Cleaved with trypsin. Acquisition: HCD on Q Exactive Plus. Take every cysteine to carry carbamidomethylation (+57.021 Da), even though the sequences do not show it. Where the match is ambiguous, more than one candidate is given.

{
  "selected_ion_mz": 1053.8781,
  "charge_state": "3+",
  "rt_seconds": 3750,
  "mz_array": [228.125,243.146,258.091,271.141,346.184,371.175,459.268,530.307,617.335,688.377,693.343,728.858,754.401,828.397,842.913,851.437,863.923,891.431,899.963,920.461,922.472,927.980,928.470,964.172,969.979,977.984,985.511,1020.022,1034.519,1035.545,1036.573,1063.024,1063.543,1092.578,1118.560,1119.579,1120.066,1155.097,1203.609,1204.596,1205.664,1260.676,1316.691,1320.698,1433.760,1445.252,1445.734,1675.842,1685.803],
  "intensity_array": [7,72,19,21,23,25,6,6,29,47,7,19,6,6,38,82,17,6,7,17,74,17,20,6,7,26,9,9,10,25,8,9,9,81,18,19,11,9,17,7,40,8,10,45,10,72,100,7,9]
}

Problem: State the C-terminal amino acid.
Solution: R, that is, arginine.

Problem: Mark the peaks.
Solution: 346.184 (y4), 459.268 (y5 +I), 530.307 (y6 +A), 617.335 (y7 +S), 688.377 (y8 +A), 851.437 (y9 +Y), 922.472 (y10 +A), 1035.545 (y11 +L), 1092.578 (y12 +G), 1205.664 (y13 +L), 1320.698 (y14 +D), 1433.760 (y15 +L), 1118.560 (y23 2+), 1203.609 (y25 2+ +AV), 1316.691 (y27 2+ +LI), 1445.252 (y29 2+ +PC), 271.141 (b4), 754.401 (b8), 828.397 (b17 2+), 863.923 (b18 2+ +A), 920.461 (b19 2+ +L), 977.984 (b20 2+ +D), 1034.519 (b21 2+ +L), 1063.024 (b22 2+ +G), 1119.579 (b23 2+ +L), 1155.097 (b24 2+ +A), 243.146 (a4), 258.091 (int(PC)), 371.175 (int(PCL))

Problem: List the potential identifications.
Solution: GGGVPCLIAVHHNATGNALDLGLAYASAIGGGR (99%)